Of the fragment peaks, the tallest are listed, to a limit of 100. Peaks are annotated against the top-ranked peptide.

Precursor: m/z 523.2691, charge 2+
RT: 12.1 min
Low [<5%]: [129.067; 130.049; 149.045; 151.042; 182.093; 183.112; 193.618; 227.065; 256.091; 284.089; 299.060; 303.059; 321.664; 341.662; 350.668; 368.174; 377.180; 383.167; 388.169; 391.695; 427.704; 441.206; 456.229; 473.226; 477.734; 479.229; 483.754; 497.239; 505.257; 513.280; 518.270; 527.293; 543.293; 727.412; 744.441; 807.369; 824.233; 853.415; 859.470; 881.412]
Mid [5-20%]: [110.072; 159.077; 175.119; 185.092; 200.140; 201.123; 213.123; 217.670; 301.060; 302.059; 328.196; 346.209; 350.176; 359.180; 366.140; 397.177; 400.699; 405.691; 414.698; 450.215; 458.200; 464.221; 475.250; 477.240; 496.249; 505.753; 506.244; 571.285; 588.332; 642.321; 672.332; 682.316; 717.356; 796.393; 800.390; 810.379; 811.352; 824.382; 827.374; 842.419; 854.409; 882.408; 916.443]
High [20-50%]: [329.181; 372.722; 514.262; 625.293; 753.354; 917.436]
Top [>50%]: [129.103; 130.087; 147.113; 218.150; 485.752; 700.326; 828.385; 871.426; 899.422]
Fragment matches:
mz,ion
129.103,y1-H2O+
130.087,y1-NH3+
147.113,y1+
159.077,a1+
200.140,y2-H2O+
201.123,y2-NH3+
218.150,y2+
284.089,b2-H2O+
328.196,y3-H2O+
329.181,y3-NH3+
341.662,b5-H2O++
346.209,y3+
350.668,b5++
372.722,y6++
405.691,b6-H2O++
414.698,b6++
441.206,b7-H2O++
450.215,b7++
458.200,b3+
475.250,y4+
514.262,p-H2O++
527.293,internal RLEQ
543.293,a4+
571.285,b4+
588.332,y5+
672.332,a5+
682.316,b5-H2O+
700.326,b5+
727.412,y6-NH3+
744.441,y6+
800.390,a6+
810.379,b6-H2O+
811.352,b6-NH3+
828.385,b6+
859.470,y7+
871.426,a7+
881.412,b7-H2O+
899.422,b7+
Possible identities: {"E[Carbamidomethyl]DRLEQAK": "35%", "[Carbamidomethyl]-EDRLEQAK": "35%", "ED[Carbamidomethyl]RLEQAK": "20%"}
Localization is not certain.
Protein match: Stimulator of interferon genes protein (STING1, Q86WV6) | Residues: 282-289 | Protein's organism: Homo sapiens | Observed mass: 1044.524 Da

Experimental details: The sample was obtained from Homo sapiens. The proteins had been digested by trypsin. The instrument was Q Exactive, and the fragmentation method was HCD.